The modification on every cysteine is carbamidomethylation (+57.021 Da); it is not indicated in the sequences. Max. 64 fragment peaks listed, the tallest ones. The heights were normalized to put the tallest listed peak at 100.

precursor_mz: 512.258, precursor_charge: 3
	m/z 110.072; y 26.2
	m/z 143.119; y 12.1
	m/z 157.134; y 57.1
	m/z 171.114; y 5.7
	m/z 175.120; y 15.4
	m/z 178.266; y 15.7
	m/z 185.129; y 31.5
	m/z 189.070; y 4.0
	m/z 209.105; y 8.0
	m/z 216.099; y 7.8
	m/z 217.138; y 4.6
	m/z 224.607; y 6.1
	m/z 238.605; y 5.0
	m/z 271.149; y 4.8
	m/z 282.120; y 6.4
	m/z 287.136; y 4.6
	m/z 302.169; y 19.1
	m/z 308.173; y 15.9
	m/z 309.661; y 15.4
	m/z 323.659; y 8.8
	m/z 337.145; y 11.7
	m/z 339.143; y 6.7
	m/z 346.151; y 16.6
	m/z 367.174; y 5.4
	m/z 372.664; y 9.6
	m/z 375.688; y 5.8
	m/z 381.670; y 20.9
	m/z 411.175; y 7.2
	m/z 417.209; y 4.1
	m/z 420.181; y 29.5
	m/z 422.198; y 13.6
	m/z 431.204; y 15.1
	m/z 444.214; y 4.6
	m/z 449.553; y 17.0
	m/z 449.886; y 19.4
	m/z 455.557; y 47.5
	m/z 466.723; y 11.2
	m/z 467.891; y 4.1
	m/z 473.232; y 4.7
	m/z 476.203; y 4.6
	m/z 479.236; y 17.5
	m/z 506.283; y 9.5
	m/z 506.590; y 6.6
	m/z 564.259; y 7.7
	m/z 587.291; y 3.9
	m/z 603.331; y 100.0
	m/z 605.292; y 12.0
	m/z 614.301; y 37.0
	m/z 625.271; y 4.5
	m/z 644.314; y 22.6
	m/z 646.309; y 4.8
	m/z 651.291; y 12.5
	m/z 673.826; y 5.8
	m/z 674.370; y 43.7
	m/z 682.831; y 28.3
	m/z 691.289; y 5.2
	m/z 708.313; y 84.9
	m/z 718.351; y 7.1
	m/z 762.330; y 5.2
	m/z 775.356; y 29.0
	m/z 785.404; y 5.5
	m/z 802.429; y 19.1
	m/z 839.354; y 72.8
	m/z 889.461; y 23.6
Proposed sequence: VAHGGSHSQAPSLMR - 99%
Chemical formula: C63H103N23O20S | Explained intensity: 49% | Protein's organism: Rhizobium etli | Precursor neutral mass: 1533.752 Da
Labelled peaks:
  110.072 imm H
  143.119 a2
  171.114 b2
  175.120 y1
  209.105 int AH
  216.099 int SQ
  282.120 int GSH
  287.136 int SQA
  302.169 y5^2+
  308.173 b3
  323.659 b7^2+
  339.143 int HGGS
  367.174 b8^2+
  422.198 b9-H2O^2+
  431.204 b9^2+
  455.557 y13^3+
  466.723 b10^2+
  479.236 y14^3+
  506.283 y4
  603.331 y5
  605.292 y12-H2O^2+
  614.301 y12^2+
  646.309 b7
  673.826 y13-H2O^2+
  674.370 y6
  682.831 y13^2+
  718.351 y14^2+
  785.404 y7-NH3
  802.429 y7
  889.461 y8

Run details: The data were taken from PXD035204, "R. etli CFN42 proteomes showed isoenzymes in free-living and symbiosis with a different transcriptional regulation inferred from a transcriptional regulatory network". The sample analysed here came from Rhizobium etli CFN 42. Conditions of this sample: strain: CFN42; material: bacteroids from root nodules; setting: symbiosis with Phaseolus vulgaris; time: 18 days post-inoculation. enzyme=trypsin. The peptide ions were fragmented by HCD; the mass spectrometer was LTQ.